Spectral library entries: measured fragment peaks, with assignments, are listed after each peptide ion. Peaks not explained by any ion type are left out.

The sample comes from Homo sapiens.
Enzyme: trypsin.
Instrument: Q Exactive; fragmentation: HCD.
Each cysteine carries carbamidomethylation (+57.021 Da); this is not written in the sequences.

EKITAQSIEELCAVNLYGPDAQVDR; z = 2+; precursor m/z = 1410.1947
175.119	51	y1
240.133	32	b2-H2O
258.143	16	b2
353.216	11	b3-H2O
371.229	34	b3
517.274	14	y4
525.303	13	b5-H2O
543.314	10	b5
588.307	66	y5
800.388	29	y7
853.471	16	b8-H2O
857.411	100	y8
1020.472	60	y9
1133.546	17	y10
1247.592	18	y11
1402.673	12	b12
1577.712	18	y14
Estimated confidence: firm